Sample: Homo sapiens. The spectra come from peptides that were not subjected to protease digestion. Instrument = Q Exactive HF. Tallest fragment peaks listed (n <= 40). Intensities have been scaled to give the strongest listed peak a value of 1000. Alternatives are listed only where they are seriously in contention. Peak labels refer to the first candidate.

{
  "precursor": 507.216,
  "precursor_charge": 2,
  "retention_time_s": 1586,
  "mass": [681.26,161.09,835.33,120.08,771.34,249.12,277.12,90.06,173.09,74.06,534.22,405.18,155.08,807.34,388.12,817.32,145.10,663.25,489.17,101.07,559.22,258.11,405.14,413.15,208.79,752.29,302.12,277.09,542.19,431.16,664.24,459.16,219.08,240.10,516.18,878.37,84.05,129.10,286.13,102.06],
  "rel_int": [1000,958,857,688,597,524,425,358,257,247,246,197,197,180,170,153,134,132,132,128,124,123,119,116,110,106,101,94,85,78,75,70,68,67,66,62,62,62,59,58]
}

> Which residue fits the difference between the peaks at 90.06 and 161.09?
Delta = 71.03; match: alanine (A) (residue mass 71.04).

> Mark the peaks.
90.06	y1+
161.09	y2+
277.12	b2+
405.18	b3+
534.22	b4+
681.26	b5+
752.29	b6+
663.25	b5-H2O+
835.33	b7-H2O+
249.12	a2+
145.10	int(AT-CO)
155.08	int(AT-H2O)
173.09	int(AT)
219.08	int(M[Oxidation]A)
240.10	int(EQ-H2O)
258.11	int(EQ)
277.09	int(EM[Oxidation])
405.14	int(QEM[Oxidation])
74.06	immonium T
84.05	immonium E-H2O
101.07	immonium Q
102.06	immonium E
120.08	immonium F

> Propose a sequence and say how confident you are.
FEQEM[Oxidation]ATAA, probability 99%